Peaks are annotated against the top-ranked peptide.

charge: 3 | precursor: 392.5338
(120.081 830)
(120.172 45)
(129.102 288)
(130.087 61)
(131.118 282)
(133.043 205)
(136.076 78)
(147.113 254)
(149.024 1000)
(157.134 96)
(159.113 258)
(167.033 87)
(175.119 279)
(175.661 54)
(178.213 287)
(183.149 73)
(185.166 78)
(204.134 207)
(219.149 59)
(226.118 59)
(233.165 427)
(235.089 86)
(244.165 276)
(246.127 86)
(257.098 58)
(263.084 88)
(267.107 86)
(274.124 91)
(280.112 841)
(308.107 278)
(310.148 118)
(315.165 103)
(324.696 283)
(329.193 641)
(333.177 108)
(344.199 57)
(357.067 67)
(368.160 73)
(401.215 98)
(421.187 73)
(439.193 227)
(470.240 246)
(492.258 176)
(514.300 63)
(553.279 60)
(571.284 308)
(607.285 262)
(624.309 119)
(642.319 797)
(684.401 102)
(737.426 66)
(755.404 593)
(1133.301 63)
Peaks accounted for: 120.081 -> imm. F | 129.102 -> y1-H2O | 130.087 -> y1-NH3 | 133.043 -> imm. C(cam) | 147.113 -> y1 | 204.134 -> y2 | 246.127 -> a2 | 274.124 -> b2 | 310.148 -> internal-ATH | 315.165 -> y3-H2O | 333.177 -> y3 | 421.187 -> b3 | 439.193 -> internal-ATHE | 470.240 -> y4 | 571.284 -> y5 | 624.309 -> y6-H2O | 642.319 -> y6 | 755.404 -> y7
Top candidate: LC[Carbamidomethyl]FLATHEGK (confident)
Elemental formula: C52H82N14O15S
Error: -0.8 ppm
Share of listed intensity explained: 41%
Cleavages seen: 8 of 9
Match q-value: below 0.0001
Observed mass: 1174.580 Da
Residues the ladder does not order: L1-C2

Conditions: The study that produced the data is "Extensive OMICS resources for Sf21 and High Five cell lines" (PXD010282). The study covers Spodoptera frugiperda and Trichoplusia ni. Experimental condition: strain: High Five; material: cells; extract: tryptic peptides, high pH reversed-phase prefractionated; method: MaxQuant Andromeda peak list, HCD FTMS. For digestion, trypsin was used. Multiply charged fragments may be listed at their singly charged m/z, since the data were charge-deconvoluted.